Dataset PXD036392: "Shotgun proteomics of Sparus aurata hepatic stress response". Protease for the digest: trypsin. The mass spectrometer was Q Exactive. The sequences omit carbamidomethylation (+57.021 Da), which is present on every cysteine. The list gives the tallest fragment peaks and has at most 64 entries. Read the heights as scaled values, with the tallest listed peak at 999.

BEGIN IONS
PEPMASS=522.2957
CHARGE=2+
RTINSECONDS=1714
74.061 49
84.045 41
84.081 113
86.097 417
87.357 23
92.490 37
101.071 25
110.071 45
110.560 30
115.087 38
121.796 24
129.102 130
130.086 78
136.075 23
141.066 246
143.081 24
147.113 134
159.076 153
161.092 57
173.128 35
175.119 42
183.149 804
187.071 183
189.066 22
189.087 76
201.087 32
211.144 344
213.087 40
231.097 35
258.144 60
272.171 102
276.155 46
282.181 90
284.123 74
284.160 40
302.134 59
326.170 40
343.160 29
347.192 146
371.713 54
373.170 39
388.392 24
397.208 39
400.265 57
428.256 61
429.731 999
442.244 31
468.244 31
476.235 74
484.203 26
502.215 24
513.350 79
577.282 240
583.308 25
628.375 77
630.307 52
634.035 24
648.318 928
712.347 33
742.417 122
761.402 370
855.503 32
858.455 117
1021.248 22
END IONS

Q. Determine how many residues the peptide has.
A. It contains 9 residues.

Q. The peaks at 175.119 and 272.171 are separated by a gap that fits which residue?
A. Taking the difference yields 97.052, in agreement with proline (P), residue mass 97.053.

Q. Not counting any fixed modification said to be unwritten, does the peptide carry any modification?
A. The answer is no.

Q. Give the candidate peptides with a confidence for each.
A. TSINDLKPR (confidence 0.99)

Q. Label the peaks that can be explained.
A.
86.097: L/I immonium
742.417: y6
84.081: K-NH3 immonium
272.171: y2
513.350: y4
628.375: y5
189.087: b2
428.256: y7++
161.092: a2
400.265: y3
371.713: y6++
74.061: a1
175.119: y1
284.160: b3-H2O
855.503: y7
Likely also present: ADPLATEAEK [z=2] - y1 147.113, b2 187.071, y2 276.155, b3 284.123, y3 347.192, b4 397.208, b5 468.244, y4 476.235, y5 577.282, y6 648.318, y7 761.402, y8 858.455